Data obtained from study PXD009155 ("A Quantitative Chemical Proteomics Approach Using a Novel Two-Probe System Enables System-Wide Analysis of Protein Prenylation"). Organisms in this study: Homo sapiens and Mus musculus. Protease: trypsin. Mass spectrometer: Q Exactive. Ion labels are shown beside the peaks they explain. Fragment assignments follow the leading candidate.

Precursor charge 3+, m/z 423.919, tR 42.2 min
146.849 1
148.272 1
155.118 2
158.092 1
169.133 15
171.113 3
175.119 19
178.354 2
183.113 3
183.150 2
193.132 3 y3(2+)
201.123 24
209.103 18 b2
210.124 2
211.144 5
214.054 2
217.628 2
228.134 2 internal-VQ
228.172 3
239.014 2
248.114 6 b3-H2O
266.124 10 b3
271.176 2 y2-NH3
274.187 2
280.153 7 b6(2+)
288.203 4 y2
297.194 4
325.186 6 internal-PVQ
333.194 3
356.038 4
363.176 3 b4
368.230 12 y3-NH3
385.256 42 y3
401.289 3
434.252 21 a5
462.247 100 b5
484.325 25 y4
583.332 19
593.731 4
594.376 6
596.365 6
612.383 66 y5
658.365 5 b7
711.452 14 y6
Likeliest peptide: HAGPVPVQVPVR(+14.02) (possible, 40%); another sequence or form (possible, 60%)